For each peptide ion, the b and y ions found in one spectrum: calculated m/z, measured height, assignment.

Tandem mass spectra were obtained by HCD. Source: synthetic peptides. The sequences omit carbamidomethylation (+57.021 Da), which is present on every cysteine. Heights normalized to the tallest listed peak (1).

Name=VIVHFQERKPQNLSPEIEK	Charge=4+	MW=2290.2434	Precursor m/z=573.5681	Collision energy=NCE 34
# m/z|интенсивность|отнесение
147.113|0.36|y1
213.160|0.48|b2
276.155|0.19|y2
308.171|0.15|y5^2+
312.228|0.02|b3
389.239|0.19|y3
449.287|0.05|b4
518.282|0.08|y4
523.286|0.05|y13^3+
529.280|0.03|y9^2+
559.646|0.02|b14^3+
577.806|0.02|y10^2+
614.995|0.17|y15^3+
615.335|0.67|y5
660.681|0.78|y16^3+
693.704|1.00|y17^3+
702.367|0.30|y6
719.904|0.03|y12^2+
731.399|0.24|y18^3+
738.907|0.07|b12^2+
784.426|0.06|y13^2+
815.451|0.07|y7
838.965|0.05|b14^2+
848.455|0.12|y14^2+
921.989|0.41|y15^2+
929.494|0.05|y8
952.013|0.08|b16^2+
990.518|0.04|y16^2+
//

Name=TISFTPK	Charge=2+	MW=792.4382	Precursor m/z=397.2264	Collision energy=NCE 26
# m/z|интенсивность|отнесение
147.113|0.03|y1
215.139|0.19|b2
244.166|0.26|y2
302.171|0.01|b3
345.213|0.06|y3
346.703|0.02|y6^2+
492.282|0.03|y4
579.314|1.00|y5
692.398|0.04|y6
//

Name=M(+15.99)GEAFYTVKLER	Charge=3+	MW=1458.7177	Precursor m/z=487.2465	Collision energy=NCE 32
# m/z|интенсивность|отнесение
175.119|0.25|y1
205.064|0.15|b2
273.174|0.16|y4^2+
304.162|0.13|y2
322.708|0.09|y5^2+
334.107|0.10|b3
373.232|0.25|y6^2+
405.144|0.02|b4
417.246|0.63|y3
454.764|0.57|y7^2+
528.298|0.40|y8^2+
545.341|1.00|y4
552.212|0.03|b5
563.816|0.40|y9^2+
628.338|0.08|y10^2+
644.409|0.53|y5
656.848|0.17|y11^2+
715.276|0.02|b6
745.457|0.60|y6
908.520|0.37|y7
1055.588|0.07|y8
1126.625|0.02|y9
//

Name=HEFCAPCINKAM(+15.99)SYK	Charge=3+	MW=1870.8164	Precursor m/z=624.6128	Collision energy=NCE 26
# m/z|интенсивность|отнесение
147.113|0.16|y1
267.109|0.59|b2
310.176|0.07|y2
371.652|0.09|b6^2+
414.177|0.07|b3
429.213|0.03|y7^2+
485.755|0.02|y8^2+
574.208|0.11|b4
614.297|0.44|y10^2+
615.281|0.28|y5
645.245|0.58|b5
649.815|0.11|y11^2+
664.797|0.03|b11^2+
729.831|0.20|y12^2+
743.376|0.11|y6
781.831|0.03|b13^2+
803.365|1.00|y13^2+
857.419|0.28|y7
863.363|0.08|b14^2+
867.886|0.52|y14^2+
902.328|0.19|b7
970.503|0.09|y8
1015.412|0.09|b8
1129.455|0.03|b9
1227.586|0.16|y10
//

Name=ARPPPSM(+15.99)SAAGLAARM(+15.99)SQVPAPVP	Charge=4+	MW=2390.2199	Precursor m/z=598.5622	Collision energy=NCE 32
# m/z|интенсивность|отнесение
116.071|1.00|y1
228.146|0.21|b2
312.192|0.09|y3
420.705|0.14|b8^2+
456.224|0.15|b9^2+
491.742|0.20|b10^2+
520.253|0.12|b11^2+
576.795|0.16|b12^2+
606.336|0.09|b6
612.314|0.12|b13^2+
725.883|0.06|b15^2+
726.370|0.15|b22^3+
842.917|0.08|b17^2+
906.946|0.35|b18^2+
956.480|0.46|b19^2+
985.495|0.07|y20^2+
1039.499|0.10|b11
1040.525|0.45|b21^2+
//

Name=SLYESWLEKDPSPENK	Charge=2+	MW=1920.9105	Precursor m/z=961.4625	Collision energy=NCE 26
# m/z|интенсивность|отнесение
147.113|0.02|y1
201.123|0.06|b2
261.156|0.15|y2
364.187|0.08|b3
390.198|0.01|y3
487.251|0.32|y4
493.229|0.06|b4
574.283|0.03|y5
580.261|0.05|b5
671.336|1.00|y6
671.836|0.03|y11^2+
715.352|0.10|y12^2+
766.341|0.05|b6
779.873|0.07|y13^2+
786.363|0.14|y7
861.404|0.23|y14^2+
879.425|0.07|b7
888.410|0.02|b15^2+
914.458|0.16|y8
917.947|0.02|y15^2+
1008.467|0.06|b8
1043.500|0.19|y9
1136.562|0.02|b9
1156.584|0.17|y10
1251.589|0.51|b10
1342.664|0.07|y11
1429.696|0.07|y12
1435.674|0.07|b12
1558.738|0.01|y13
1661.769|0.02|b14
//

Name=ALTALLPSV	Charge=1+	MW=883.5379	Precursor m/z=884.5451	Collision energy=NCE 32
# m/z|интенсивность|отнесение
185.128|0.11|b2
205.118|0.06|y2
286.176|0.34|b3
302.171|0.61|y3
357.213|0.75|b4
415.255|0.16|y4
470.297|1.00|b5
583.381|0.15|b6
//

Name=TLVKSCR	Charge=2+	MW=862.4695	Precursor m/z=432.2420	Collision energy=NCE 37
# m/z|интенсивность|отнесение
175.119|1.00|y1
215.139|0.40|b2
422.182|0.38|y3
550.277|0.66|y4
649.345|0.90|y5
//

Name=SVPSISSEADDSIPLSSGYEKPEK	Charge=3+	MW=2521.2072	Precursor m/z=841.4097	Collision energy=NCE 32
# m/z|интенсивность|отнесение
147.113|0.07|y1
187.108|0.12|b2
276.155|0.01|y2
284.160|0.02|b3
371.193|0.01|b4
373.208|0.24|y3
469.235|0.02|y8^2+
501.303|0.14|y4
512.751|0.07|y9^2+
569.293|0.03|y10^2+
617.819|0.67|y11^2+
630.346|0.06|y5
674.361|0.02|y12^2+
775.391|0.02|y14^2+
793.409|0.05|y6
832.904|0.03|y15^2+
850.430|0.13|y7
932.944|0.02|y17^2+
937.463|0.15|y8
976.460|0.05|y18^2+
1019.976|0.10|y19^2+
1024.495|0.40|y9
1075.510|0.02|b21^2+
1076.518|0.06|y20^2+
1120.034|0.05|y21^2+
1137.579|0.11|y10
1168.561|0.08|y22^2+
1234.631|1.00|y11
1347.715|0.03|y12
1434.747|0.04|y13
1549.774|0.03|y14
1664.801|0.02|y15
1735.839|0.01|y16
//

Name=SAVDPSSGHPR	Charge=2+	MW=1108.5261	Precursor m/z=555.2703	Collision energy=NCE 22
# m/z|интенсивность|отнесение
159.076|0.20|b2
258.145|0.21|b3
272.172|0.17|y2
369.188|0.48|y7^2+
373.172|0.59|b4
409.231|0.01|y3
426.702|0.35|y8^2+
466.252|0.04|y4
470.225|0.01|b5
476.236|0.50|y9^2+
511.754|0.03|y10^2+
553.284|0.05|y5
557.257|0.01|b6
640.316|0.06|y6
644.289|0.03|b7
701.310|0.01|b8
737.369|1.00|y7
838.369|0.14|b9
852.396|0.40|y8
951.464|0.07|y9
//